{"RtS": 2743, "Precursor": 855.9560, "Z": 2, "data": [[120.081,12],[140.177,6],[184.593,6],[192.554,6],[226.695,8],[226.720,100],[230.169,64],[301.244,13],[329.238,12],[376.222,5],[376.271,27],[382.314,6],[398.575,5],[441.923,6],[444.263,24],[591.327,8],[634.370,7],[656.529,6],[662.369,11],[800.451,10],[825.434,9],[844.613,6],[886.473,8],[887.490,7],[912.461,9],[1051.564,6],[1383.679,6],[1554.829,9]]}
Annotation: y1 at 376.271; y5 at 886.473; b1 at 329.238; b2 at 444.263; b3 at 591.327; b4 at 662.369; b5 at 825.434; b6 at 912.461; y3-H2O at 634.370; a1 at 301.244; immonium F at 120.081; whole tag at 230.169; y5 iso1 at 887.490
Top hit: [+229.1629]-VDFAYSFFEK[+229.1629] (99%)
Mods: a TMT 6/10/11-plex tag on the N-terminus and a TMT 6/10/11-plex tag on K10
Calculated monoisotopic mass: 1709.9071 Da
Precursor error: -5.6 ppm
Explained intensity: 52%
Bond coverage: 7 of 9
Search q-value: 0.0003
Order not shown by the fragments: F7-E9

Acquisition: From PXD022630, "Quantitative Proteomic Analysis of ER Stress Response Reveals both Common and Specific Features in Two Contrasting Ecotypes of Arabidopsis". The sample was prepared from Arabidopsis thaliana. Recorded for this sample: material: whole seedlings. Protease: trypsin. Data were collected with HCD fragmentation on Q Exactive.